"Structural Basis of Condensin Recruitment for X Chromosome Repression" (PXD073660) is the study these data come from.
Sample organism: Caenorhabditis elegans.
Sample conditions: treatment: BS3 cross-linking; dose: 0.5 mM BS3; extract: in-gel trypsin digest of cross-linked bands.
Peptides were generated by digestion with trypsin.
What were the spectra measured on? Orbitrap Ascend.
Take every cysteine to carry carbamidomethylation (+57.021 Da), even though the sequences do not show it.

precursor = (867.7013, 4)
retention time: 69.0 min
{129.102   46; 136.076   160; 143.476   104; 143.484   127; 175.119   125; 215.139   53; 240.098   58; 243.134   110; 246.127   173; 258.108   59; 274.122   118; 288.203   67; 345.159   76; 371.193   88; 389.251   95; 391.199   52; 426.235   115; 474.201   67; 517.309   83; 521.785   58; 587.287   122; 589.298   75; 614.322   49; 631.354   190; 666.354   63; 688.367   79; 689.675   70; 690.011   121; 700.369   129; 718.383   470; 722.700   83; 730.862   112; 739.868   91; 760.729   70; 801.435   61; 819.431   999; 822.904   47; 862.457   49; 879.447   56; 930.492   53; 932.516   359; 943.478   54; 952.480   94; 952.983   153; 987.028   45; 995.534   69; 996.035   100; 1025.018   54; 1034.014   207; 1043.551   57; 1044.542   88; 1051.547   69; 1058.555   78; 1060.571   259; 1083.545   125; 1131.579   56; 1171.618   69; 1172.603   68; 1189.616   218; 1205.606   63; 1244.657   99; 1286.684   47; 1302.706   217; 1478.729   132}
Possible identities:
1. CLAEILKTDSLSM(ox)PSIQYVLEQLTSNQTLR: 99%
Modified residues: oxidation on M13; Precursor error: +2.1 ppm; Share of listed intensity explained: 83%; Protein match: Condensin complex subunit dpy-26 (dpy-26, G5EGE9); Location: 1011-1040; Residues the ladder does not order: C1-L2, K7-D9, S12-M13, P14-Q17
Identified fragments: 175.119 y1 | 288.203 y2 | 389.251 y3 | 517.309 y4 | 631.354 y5 | 718.383 y6 | 819.431 y7 | 932.516 y8 | 1060.571 y9 | 1189.616 y10 | 1302.706 y11 | 995.534 y17 2+ | 274.122 b2 | 345.159 b3 | 474.201 b4 | 587.287 b5 | 700.369 b6 | 1044.542 b9 | 1131.579 b10 | 1244.657 b11 | 1478.729 b13 | 739.868 b13 2+ | 952.480 b17 2+ | 1034.014 b18 2+ | 1083.545 b19 2+ | 614.322 y5-NH3 | 1043.551 y9-NH3 | 521.785 y9-H2O 2+ | 987.028 y17-NH3 2+ | 730.862 b13-H2O 2+ | 822.904 b15-H2O 2+ | 879.447 b16-H2O 2+ | 943.478 b17-H2O 2+ | 246.127 a2 | 215.139 internal LT | 240.098 internal EQ-H2O | 243.134 internal EI | 258.108 internal EQ | 371.193 internal LEQ | 391.199 internal QYV | 426.235 internal PSIQ | 589.298 internal PSIQY | 688.367 internal PSIQYV | 136.076 immonium Y | 952.983 b17 2+ isotope | 996.035 y17 2+ isotope